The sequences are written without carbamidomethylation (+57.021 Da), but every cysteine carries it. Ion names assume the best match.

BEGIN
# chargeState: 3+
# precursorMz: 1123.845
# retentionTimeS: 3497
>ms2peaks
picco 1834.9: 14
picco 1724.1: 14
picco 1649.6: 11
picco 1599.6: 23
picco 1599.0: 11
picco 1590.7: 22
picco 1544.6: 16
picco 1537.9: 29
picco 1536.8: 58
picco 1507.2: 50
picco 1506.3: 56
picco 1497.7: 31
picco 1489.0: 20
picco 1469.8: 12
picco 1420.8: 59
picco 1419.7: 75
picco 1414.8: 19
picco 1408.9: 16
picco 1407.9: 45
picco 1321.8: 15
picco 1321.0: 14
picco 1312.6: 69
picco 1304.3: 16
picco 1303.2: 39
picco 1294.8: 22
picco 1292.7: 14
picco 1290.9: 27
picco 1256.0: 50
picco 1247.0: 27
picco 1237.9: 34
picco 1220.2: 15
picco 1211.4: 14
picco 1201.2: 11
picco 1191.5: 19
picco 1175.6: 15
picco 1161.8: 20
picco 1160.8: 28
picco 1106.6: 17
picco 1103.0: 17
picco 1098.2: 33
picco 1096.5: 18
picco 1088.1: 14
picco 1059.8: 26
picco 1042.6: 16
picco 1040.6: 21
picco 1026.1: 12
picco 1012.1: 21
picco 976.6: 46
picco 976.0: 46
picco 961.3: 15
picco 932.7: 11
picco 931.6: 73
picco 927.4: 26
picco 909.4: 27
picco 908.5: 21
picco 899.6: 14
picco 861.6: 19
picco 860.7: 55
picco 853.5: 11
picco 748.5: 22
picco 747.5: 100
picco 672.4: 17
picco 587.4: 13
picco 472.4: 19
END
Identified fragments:
472.4	y4
587.4	y5
747.5	y6
860.7	y7
931.6	y8
1059.8	y9
1160.8	y10
1321.0	y11
1407.9	y12
1536.8	y13
976.0	y17^2
1040.6	y18^2
1098.2	y19^2
1414.8	y24^2
1175.6	b10
1419.7	b12
1220.2	b21^2
1256.0	b22^2
1506.3	b26^2
1042.6	y9-NH3
908.5	b16-H2O^2
1211.4	b21-H2O^2
1247.0	b22-H2O^2
1303.2	b23-H2O^2
899.6	a8
927.4	b8 or y16^2
748.5	y6+i
861.6	y7+i
932.7	y8+i
1161.8	y10+i
1408.9	y12+i
1420.8	b12+i
1537.9	y13+i
Leading candidate: VEAQNHTFTFDEPMSVESCTQAICDLALR (99%)
Mods: only the fixed ones | Molecular formula: C142H221N39O50S3 | Explained intensity: 62% | Bond coverage: 15 of 28 | Source protein: Proteasome subunit alpha type (ACA1_389440, L8GES1) | Location: 94-122

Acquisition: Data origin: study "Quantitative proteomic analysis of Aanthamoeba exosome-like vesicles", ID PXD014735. This one is from Acanthamoeba castellanii. Experimental condition: strain: ATCC 30010; material: extracellular vesicles from culture supernatant; medium: PYG medium (proteose peptone yeast extract glucose); extract: exosome-like vesicle protein, trypsin digest, desalted. Proteolysis was carried out with trypsin. Recorded with CID fragmentation (instrument: LTQ Orbitrap). The fragment scans are low resolution (about ±0.5 m/z).